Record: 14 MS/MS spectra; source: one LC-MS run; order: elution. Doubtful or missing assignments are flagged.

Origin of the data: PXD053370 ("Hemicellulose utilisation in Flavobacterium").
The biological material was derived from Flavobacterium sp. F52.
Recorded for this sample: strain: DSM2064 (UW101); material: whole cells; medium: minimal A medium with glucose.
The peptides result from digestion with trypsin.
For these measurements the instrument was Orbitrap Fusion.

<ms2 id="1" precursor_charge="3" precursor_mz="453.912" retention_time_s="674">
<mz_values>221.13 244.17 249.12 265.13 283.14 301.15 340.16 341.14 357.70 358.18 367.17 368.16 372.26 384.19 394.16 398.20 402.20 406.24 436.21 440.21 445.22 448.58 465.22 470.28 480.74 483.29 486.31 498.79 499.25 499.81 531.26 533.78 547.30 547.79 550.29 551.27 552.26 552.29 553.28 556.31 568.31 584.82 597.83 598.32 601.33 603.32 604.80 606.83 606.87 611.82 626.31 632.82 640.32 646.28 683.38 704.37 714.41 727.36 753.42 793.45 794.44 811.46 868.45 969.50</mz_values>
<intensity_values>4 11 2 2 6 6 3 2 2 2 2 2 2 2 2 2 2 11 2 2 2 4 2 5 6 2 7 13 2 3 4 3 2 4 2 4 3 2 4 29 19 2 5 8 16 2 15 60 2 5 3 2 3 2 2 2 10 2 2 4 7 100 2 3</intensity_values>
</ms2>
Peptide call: FTDGKPIDNKPK
Confidence: 0.99
Not ruled out: n/a
Calculated monoisotopic mass: 1358.7194 Da
Intensity explained: 74%
Measured neutral mass: 1358.714 Da
Order not fixed by the main ion series: P11-K12
Peak assignments: 221.13 = a(2); 244.17 = y(2); 249.12 = b(2); 301.15 = internal DGK; 372.26 = y(3); 406.24 = y(7)^2; 470.28 = y(8)^2; 486.31 = y(4); 498.79 = y(9)^2; 531.26 = b(5)-18; 547.30 = y(10)-18^2; 547.79 = y(10)-17^2; 556.31 = y(10)^2; 568.31 = internal PIDNK; 597.83 = y(11)-18^2; 598.32 = y(11)-17^2; 601.33 = y(5); 606.83 = y(11)^2; 714.41 = y(6); 793.45 = y(7)-18; 794.44 = y(7)-17; 811.46 = y(7)

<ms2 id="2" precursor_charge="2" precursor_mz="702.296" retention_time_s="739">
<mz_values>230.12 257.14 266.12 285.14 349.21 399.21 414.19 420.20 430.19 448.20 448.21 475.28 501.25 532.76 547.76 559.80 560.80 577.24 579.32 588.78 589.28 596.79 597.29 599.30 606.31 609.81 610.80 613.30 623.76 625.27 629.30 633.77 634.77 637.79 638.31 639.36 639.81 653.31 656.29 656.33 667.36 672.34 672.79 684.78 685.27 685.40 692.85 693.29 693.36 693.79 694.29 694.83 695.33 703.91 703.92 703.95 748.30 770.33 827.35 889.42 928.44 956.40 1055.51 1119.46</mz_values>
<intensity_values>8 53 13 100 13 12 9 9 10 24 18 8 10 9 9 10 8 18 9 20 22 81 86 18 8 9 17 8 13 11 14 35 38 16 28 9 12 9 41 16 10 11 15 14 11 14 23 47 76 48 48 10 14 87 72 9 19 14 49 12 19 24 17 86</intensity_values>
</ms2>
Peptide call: HFYEGNPC[Carbamidomethyl]SHR
Confidence: 0.99
Not ruled out: n/a
Calculated monoisotopic mass: 1402.5837 Da
Intensity explained: 41%
Measured neutral mass: 1402.577 Da
Order not fixed by the main ion series: P7-C8, S9-R11
Peak assignments: 257.14 = a(2); 285.14 = b(2); 399.21 = y(3); 414.19 = y(7)^2; 420.20 = a(3); 430.19 = b(3)-18; 448.20 = b(3); 577.24 = b(4); 625.27 = y(10)-17^2; 633.77 = y(10)^2; 656.29 = y(5); 693.29 = prec-18^2; 693.79 = prec-17^2; 694.29 = prec-17^2 M+1; 748.30 = b(6); 770.33 = y(6); 827.35 = y(7); 956.40 = y(8); 1119.46 = y(9)

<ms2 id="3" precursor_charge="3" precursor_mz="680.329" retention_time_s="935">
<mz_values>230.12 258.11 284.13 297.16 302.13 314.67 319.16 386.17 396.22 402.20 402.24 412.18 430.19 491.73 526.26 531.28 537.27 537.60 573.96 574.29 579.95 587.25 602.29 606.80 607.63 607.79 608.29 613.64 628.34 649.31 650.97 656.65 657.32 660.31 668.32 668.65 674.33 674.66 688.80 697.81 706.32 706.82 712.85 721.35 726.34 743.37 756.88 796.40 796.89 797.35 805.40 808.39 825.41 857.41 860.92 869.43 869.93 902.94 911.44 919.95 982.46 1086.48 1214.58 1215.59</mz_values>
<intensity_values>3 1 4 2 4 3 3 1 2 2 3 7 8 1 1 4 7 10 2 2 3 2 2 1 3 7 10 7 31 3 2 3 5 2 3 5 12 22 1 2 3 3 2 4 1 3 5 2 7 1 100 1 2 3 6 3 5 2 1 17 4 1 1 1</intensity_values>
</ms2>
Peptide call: AETQPAQVKDNNDPEGLGR
Confidence: 0.99
Not ruled out: n/a
Calculated monoisotopic mass: 2037.9716 Da
Intensity explained: 81%
Measured neutral mass: 2037.965 Da
Order not fixed by the main ion series: D10-N11, G16-R19
Peak assignments: 284.13 = b(3)-18; 297.16 = internal QPA; 302.13 = b(3); 314.67 = y(6)^2; 396.22 = internal PAQV; 402.20 = a(4); 402.24 = y(4); 412.18 = b(4)-18; 430.19 = b(4); 526.26 = b(10)-17^2; 531.28 = y(5); 579.95 = y(16)^3; 607.79 = y(11)^2; 613.64 = y(17)^3; 628.34 = y(6); 656.65 = y(18)^3; 657.32 = y(12)^2; 674.33 = prec-18^3; 674.66 = prec-17^3; 697.81 = b(13)-17^2; 706.32 = b(13)^2; 706.82 = b(13)^2 M+1; 712.85 = y(13)-17^2; 721.35 = y(13)^2; 726.34 = b(7); 743.37 = y(7); 756.88 = y(14)^2; 796.40 = y(15)-18^2; 796.89 = y(15)-17^2; 805.40 = y(15)^2; 808.39 = b(8)-17; 825.41 = b(8); 857.41 = y(8); 860.92 = y(16)-17^2; 869.43 = y(16)^2; 869.93 = y(16)^2 M+1; 911.44 = y(17)-17^2; 919.95 = y(17)^2; 1086.48 = y(10); 1214.58 = y(11); 1215.59 = y(11) M+1

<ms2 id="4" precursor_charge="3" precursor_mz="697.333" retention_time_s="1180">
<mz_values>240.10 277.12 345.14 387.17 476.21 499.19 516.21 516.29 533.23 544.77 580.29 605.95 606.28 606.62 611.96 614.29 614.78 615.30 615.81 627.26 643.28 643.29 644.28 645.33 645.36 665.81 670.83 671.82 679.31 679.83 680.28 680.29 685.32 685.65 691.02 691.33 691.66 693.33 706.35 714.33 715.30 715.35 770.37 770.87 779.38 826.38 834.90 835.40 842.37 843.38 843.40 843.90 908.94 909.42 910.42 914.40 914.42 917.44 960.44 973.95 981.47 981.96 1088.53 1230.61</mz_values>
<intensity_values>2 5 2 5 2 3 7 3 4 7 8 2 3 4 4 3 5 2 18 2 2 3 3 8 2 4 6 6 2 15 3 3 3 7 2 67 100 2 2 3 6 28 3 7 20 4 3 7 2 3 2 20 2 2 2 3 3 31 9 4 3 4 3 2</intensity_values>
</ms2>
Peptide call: QQFEQAQAAKDEAENQVR
Confidence: 0.99
Not ruled out: n/a
Calculated monoisotopic mass: 2088.9825 Da
Intensity explained: 84%
Measured neutral mass: 2088.977 Da
Order not fixed by the main ion series: D11-A13, N15-R18
Peak assignments: 240.10 = b(2)-17; 277.12 = internal FE; 387.17 = b(3)-17; 476.21 = internal FEQA; 516.21 = b(4)-17; 516.29 = y(4); 533.23 = b(4); 544.77 = y(9)^2; 580.29 = y(10)^2; 611.96 = y(16)^3; 614.29 = b(11)-18^2; 614.78 = b(11)-17^2; 615.81 = y(11)^2; 643.28 = b(5)-18; 645.33 = y(5); 670.83 = y(12)-18^2; 679.83 = y(12)^2; 691.33 = prec-18^3; 691.66 = prec-17^3; 706.35 = y(13)-18^2; 715.30 = b(6)-17; 715.35 = y(13)^2; 770.37 = y(14)-18^2; 770.87 = y(14)-17^2; 779.38 = y(14)^2; 834.90 = y(15)-18^2; 835.40 = y(15)-17^2; 842.37 = b(7)-18; 843.90 = y(15)^2; 914.40 = b(8)-17; 917.44 = y(16)^2; 960.44 = y(8); 981.47 = y(17)^2; 981.96 = y(17)^2 M+1; 1088.53 = y(9); 1230.61 = y(11)

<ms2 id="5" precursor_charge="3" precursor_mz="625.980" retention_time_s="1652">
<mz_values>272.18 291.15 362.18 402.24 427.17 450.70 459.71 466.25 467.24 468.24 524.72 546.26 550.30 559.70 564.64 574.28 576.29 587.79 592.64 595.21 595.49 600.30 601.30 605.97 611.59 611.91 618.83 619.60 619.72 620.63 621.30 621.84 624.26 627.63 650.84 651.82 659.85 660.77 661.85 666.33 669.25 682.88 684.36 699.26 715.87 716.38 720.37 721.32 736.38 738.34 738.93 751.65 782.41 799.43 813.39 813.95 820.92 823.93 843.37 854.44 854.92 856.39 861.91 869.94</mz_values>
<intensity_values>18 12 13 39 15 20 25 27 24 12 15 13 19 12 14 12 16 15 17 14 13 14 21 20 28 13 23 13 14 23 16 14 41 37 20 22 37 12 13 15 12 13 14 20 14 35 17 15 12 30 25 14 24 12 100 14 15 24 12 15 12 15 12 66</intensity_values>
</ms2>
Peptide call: HIEEDIREISHDLNR
Confidence: 0.90
Not ruled out: n/a
Calculated monoisotopic mass: 1874.9235 Da
Intensity explained: 22%
Measured neutral mass: 1874.918 Da
Order not fixed by the main ion series: I6-E8, I9-D12, L13-R15
Peak assignments: 362.18 = b(3)-18; 402.24 = y(3); 624.26 = b(5); 684.36 = y(11)^2; 813.39 = y(13)^2; 854.44 = y(7); 869.94 = y(14)^2

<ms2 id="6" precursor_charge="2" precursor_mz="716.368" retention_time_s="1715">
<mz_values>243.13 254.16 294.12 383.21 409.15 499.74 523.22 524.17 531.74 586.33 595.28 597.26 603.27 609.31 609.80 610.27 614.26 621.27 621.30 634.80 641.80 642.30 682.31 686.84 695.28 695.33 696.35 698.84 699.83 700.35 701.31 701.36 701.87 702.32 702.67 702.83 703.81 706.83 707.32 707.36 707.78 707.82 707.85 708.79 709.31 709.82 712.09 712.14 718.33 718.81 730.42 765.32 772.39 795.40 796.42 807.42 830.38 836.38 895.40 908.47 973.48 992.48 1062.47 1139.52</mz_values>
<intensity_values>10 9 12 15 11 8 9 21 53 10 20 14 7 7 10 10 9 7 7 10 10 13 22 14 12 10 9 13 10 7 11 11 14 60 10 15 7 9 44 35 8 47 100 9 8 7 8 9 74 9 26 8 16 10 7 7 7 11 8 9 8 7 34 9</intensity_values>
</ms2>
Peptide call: RPEGFDQLISGGR
Confidence: 0.75
Not ruled out: RPEGFDQLLSGGR (0.15)
Measured neutral mass: 1430.721 Da
Peak assignments (best match): 254.16 = b(2); 383.21 = b(3); 702.32 = b(6); 707.36 = prec-18^2; 707.85 = prec-17^2; 730.42 = y(7); 830.38 = b(7)

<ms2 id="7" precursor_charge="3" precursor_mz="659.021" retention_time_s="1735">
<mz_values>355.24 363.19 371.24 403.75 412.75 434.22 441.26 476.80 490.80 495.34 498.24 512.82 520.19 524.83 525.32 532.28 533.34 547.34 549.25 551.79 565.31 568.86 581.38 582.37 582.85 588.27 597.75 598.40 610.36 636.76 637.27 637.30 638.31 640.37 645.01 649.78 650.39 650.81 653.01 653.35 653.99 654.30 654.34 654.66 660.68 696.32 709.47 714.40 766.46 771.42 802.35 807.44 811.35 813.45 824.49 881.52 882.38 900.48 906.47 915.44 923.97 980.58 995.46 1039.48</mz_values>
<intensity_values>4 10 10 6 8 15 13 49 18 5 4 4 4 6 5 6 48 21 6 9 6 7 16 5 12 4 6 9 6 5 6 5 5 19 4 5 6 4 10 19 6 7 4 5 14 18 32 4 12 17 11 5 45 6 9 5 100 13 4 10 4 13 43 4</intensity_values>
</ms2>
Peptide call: TIRPLKDGVIADFDASEK
Confidence: 0.99
Not ruled out: n/a
Calculated monoisotopic mass: 1974.0422 Da
Intensity explained: 61%
Measured neutral mass: 1974.041 Da
Order not fixed by the main ion series: T1-R3, P4-L5, S16-K18
Peak assignments: 355.24 = b(6)^2; 363.19 = y(3); 371.24 = b(3); 403.75 = b(7)-18^2; 412.75 = b(7)^2; 434.22 = y(4); 441.26 = b(8)^2; 490.80 = b(9)^2; 495.34 = internal RPLK; 498.24 = y(9)^2; 547.34 = b(10)^2; 549.25 = y(5); 581.38 = b(5); 582.85 = b(11)^2; 610.36 = internal PLKDGV; 640.37 = b(12)^2; 653.01 = prec-18^3; 653.35 = prec-17^3; 696.32 = y(6); 709.47 = b(6); 771.42 = b(14)^2; 811.35 = y(7); 824.49 = b(7); 881.52 = b(8); 882.38 = y(8); 906.47 = b(17)-17^2; 980.58 = b(9); 995.46 = y(9)

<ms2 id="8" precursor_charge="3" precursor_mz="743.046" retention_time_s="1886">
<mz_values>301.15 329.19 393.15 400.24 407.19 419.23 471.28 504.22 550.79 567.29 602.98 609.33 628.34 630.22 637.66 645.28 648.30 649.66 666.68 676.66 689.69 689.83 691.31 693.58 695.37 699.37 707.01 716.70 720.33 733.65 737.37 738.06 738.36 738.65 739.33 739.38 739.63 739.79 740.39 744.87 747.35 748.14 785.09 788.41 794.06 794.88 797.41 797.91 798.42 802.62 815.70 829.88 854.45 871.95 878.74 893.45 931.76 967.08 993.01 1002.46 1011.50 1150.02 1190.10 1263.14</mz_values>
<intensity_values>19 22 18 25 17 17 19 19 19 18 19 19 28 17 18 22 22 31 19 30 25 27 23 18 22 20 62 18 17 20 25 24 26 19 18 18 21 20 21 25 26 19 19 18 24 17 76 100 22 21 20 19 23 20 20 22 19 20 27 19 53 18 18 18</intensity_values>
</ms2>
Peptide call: KDYNIPTQNFLGHADIAPGR
Confidence: 0.90
Not ruled out: n/a
Calculated monoisotopic mass: 2226.1182 Da
Intensity explained: 24%
Measured neutral mass: 2226.116 Da
Order not fixed by the main ion series: K1-Y3, N4-I5, P6-L11, G12-H13, D15-A17, P18-R20
Peak assignments: 329.19 = y(3); 407.19 = b(3); 504.22 = b(4)-17; 628.34 = y(6); 689.83 = y(13)-17^2; 699.37 = y(7); 737.37 = prec-17^3; 788.41 = y(15)-18^2; 797.41 = y(15)^2; 797.91 = y(15)^2 M+1; 893.45 = y(9)

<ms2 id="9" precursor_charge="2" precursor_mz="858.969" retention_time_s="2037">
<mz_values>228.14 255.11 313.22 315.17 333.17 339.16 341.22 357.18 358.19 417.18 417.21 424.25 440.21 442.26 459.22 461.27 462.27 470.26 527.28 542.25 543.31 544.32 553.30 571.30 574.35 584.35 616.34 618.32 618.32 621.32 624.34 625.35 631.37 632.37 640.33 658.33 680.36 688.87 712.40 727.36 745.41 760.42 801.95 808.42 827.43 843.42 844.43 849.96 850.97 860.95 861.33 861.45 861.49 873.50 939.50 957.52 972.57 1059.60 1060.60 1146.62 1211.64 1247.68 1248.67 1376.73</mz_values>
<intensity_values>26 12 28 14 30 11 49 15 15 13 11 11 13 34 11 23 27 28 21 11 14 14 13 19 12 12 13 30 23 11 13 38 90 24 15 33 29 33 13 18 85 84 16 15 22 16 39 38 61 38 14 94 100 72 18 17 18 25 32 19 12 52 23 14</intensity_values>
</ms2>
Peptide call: GGLIETSSVIEGLKEGK
Confidence: 0.99
Not ruled out: n/a
Calculated monoisotopic mass: 1715.9305 Da
Intensity explained: 57%
Measured neutral mass: 1715.923 Da
Order not fixed by the main ion series: E15-K17
Peak assignments: 228.14 = b(3); 313.22 = a(4); 315.17 = y(3)-18; 333.17 = y(3); 341.22 = b(4); 461.27 = y(4); 470.26 = b(5); 543.31 = a(6); 553.30 = b(6)-18; 571.30 = b(6); 574.35 = y(5); 624.34 = y(12)^2; 631.37 = y(6); 640.33 = b(7)-18; 658.33 = b(7); 680.36 = y(13)-17^2; 688.87 = y(13)^2; 727.36 = b(8)-18; 745.41 = y(14)^2; 760.42 = y(7); 801.95 = y(15)^2; 844.43 = b(9); 849.96 = prec-18^2; 873.50 = y(8); 939.50 = b(10)-18; 957.52 = b(10); 972.57 = y(9); 1059.60 = y(10); 1060.60 = y(10) M+1; 1146.62 = y(11); 1247.68 = y(12); 1376.73 = y(13)

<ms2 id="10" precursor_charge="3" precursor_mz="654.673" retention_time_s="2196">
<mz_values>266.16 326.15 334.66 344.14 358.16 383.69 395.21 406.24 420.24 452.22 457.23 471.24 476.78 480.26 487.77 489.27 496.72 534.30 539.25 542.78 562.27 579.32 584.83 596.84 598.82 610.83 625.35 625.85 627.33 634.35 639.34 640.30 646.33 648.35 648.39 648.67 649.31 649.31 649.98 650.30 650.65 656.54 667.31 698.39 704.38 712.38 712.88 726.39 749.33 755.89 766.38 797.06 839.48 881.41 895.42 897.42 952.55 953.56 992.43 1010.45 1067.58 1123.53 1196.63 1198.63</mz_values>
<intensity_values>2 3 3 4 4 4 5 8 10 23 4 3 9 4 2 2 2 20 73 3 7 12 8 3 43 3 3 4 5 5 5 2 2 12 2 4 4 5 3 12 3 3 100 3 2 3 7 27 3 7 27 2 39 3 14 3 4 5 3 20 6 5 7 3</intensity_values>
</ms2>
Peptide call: KHDVVFILDEVQSGYGR
Confidence: 0.99
Not ruled out: n/a
Calculated monoisotopic mass: 1961.0007 Da
Intensity explained: 83%
Measured neutral mass: 1960.997 Da
Order not fixed by the main ion series: K1-H2, D3-V4, Y15-R17
Peak assignments: 266.16 = b(2); 344.14 = internal DEV; 358.16 = internal LDE; 383.69 = y(7)^2; 395.21 = y(3); 420.24 = b(7)^2; 452.22 = y(4); 471.24 = internal ILDE; 476.78 = b(8)^2; 480.26 = b(4); 489.27 = internal FILD; 496.72 = y(9)-18^2; 534.30 = b(9)^2; 539.25 = y(5); 562.27 = y(10)^2; 579.32 = b(5); 598.82 = b(10)^2; 639.34 = b(11)-18^2; 648.35 = b(11)^2; 648.67 = prec-18^3; 649.31 = y(6)-18; 650.30 = y(6)-17; 667.31 = y(6); 712.38 = b(12)^2; 726.39 = b(6); 755.89 = b(13)^2; 766.38 = y(7); 839.48 = b(7); 895.42 = y(8); 952.55 = b(8); 992.43 = y(9)-18; 1010.45 = y(9); 1067.58 = b(9); 1123.53 = y(10); 1196.63 = b(10)

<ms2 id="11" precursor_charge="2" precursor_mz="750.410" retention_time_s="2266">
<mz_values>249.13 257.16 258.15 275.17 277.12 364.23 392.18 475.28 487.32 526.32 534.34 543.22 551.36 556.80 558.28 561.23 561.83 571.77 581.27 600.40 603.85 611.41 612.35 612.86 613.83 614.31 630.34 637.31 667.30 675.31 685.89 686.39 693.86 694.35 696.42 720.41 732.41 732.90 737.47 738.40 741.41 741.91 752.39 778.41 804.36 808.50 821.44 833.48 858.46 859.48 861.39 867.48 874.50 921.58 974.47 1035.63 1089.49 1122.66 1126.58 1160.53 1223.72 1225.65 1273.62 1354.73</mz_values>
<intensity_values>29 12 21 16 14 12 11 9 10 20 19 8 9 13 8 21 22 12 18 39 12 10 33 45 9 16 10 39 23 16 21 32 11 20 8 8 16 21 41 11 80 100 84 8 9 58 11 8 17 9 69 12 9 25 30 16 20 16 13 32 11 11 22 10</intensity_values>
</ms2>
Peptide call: EFTSNLAHLLVQK
Confidence: 0.99
Not ruled out: n/a
Calculated monoisotopic mass: 1498.8144 Da
Intensity explained: 48%
Measured neutral mass: 1498.805 Da
Order not fixed by the main ion series: Q12-K13
Peak assignments: 258.15 = y(2)-17; 275.17 = y(2); 277.12 = b(2); 364.23 = internal HLL; 487.32 = y(4); 561.23 = b(5)-18; 561.83 = y(10)^2; 600.40 = y(5); 603.85 = y(11)-17^2; 612.35 = y(11)^2; 612.86 = y(11)^2 M+1; 685.89 = y(12)^2; 686.39 = y(12)^2 M+1; 737.47 = y(6); 741.41 = prec-18^2; 741.91 = prec-17^2; 808.50 = y(7); 921.58 = y(8); 1035.63 = y(9); 1122.66 = y(10); 1126.58 = b(10); 1223.72 = y(11); 1225.65 = b(11)
Probably mixed in: ILLADIGHFESER, 2+, precursor 750.39. Ions: 526.32 = b(5); 667.30 = y(5); 696.42 = b(7); 804.36 = y(6); 833.48 = b(8); 861.39 = y(7); 974.47 = y(8); 1089.49 = y(9); 1160.53 = y(10); 1273.62 = y(11)

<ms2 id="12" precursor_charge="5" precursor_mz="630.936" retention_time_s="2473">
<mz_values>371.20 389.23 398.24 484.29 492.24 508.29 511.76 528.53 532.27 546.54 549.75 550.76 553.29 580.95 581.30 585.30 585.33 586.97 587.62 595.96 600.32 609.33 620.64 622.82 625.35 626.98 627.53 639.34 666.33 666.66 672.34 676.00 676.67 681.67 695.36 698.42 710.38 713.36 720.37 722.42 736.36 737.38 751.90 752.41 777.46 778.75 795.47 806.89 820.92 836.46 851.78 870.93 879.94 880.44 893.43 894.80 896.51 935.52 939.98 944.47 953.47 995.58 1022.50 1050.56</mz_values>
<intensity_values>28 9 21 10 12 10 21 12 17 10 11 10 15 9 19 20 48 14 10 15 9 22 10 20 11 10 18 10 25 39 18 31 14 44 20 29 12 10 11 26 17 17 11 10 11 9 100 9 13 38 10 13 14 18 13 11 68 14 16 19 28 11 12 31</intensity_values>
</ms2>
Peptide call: EKLVESMKDVVSHEFFHIVTPLTIHSK
Confidence: 0.90
Not ruled out: n/a
Calculated monoisotopic mass: 3149.6583 Da
Intensity explained: 42%
Measured neutral mass: 3149.644 Da
Order not fixed by the main ion series: E1-M7, K8-F15, H25-K27
Peak assignments: 371.20 = y(3); 389.23 = y(7)-18^2; 398.24 = y(7)^2; 484.29 = y(4); 585.33 = y(5); 586.97 = b(15)^3; 627.53 = prec-17^5; 681.67 = b(17)^3; 698.42 = y(6); 777.46 = y(7)-18; 778.75 = y(20)^3; 795.47 = y(7); 870.93 = b(15)-18^2; 879.94 = b(15)^2; 880.44 = b(15)^2 M+1; 896.51 = y(8); 944.47 = b(16)-18^2; 953.47 = b(16)^2; 995.58 = y(9)

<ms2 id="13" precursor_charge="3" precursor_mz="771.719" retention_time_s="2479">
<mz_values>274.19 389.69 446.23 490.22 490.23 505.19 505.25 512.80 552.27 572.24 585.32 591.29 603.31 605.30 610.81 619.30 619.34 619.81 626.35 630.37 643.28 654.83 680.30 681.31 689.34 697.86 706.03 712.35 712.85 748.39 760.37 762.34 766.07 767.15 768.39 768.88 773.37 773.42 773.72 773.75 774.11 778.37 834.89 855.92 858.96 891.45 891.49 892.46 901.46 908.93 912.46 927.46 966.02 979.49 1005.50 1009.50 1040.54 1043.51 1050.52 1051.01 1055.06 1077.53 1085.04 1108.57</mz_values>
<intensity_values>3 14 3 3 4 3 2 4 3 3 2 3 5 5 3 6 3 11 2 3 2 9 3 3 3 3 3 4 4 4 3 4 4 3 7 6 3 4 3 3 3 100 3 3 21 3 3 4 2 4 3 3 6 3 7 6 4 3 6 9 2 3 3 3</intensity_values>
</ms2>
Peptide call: NVFELKDYVEANLPEYDVR
Confidence: 0.99
Not ruled out: n/a
Calculated monoisotopic mass: 2312.1325 Da
Intensity explained: 56%
Measured neutral mass: 2312.135 Da
Order not fixed by the main ion series: N1-V2, F3-E4, K6-Y8, Y16-D17, V18-R19
Peak assignments: 274.19 = y(2); 389.69 = y(6)^2; 446.23 = y(7)^2; 490.23 = b(4); 505.19 = internal PEYD; 505.25 = b(8)^2; 552.27 = y(4); 603.31 = b(5); 610.81 = b(10)-17^2; 619.30 = b(10)^2; 654.83 = b(11)^2; 681.31 = y(5); 760.37 = y(6)-18; 768.39 = b(13)^2; 778.37 = y(6); 855.92 = y(14)^2; 891.45 = y(7); 912.46 = y(15)^2; 1005.50 = y(8); 1009.50 = b(8); 1050.52 = y(17)^2; 1051.01 = y(17)^2 M+1; 1108.57 = b(9)

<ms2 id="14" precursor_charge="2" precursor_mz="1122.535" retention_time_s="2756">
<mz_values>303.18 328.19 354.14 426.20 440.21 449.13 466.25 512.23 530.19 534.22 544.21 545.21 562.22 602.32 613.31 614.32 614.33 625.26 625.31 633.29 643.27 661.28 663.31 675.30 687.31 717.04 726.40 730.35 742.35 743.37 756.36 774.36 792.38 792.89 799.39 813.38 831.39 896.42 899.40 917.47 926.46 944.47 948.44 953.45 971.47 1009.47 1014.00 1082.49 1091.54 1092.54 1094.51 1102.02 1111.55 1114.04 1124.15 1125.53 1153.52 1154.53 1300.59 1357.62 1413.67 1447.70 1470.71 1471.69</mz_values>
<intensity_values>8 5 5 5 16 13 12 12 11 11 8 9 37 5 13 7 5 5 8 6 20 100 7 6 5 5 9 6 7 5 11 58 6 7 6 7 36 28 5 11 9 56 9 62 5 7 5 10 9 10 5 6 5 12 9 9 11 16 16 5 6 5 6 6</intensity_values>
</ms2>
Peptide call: SMDDIVLGIFAEGPGEFYQR
Confidence: 0.99
Not ruled out: n/a
Calculated monoisotopic mass: 2243.0569 Da
Intensity explained: 69%
Measured neutral mass: 2243.055 Da
Order not fixed by the main ion series: S1-D4, P14-G15, F17-Y18, Q19-R20
Peak assignments: 303.18 = y(2); 328.19 = internal DIV; 449.13 = b(4); 534.22 = a(5); 544.21 = b(5)-18; 562.22 = b(5); 613.31 = y(4); 633.29 = a(6); 643.27 = b(6)-18; 661.28 = b(6); 742.35 = y(5); 756.36 = b(7)-18; 774.36 = b(7); 813.38 = b(8)-18; 831.39 = b(8); 896.42 = y(7); 926.46 = b(9)-18; 944.47 = b(9); 953.45 = y(8); 1082.49 = y(9); 1091.54 = b(10); 1092.54 = b(10) M+1; 1153.52 = y(10); 1154.53 = y(10) M+1; 1300.59 = y(11); 1413.67 = y(12); 1470.71 = y(13)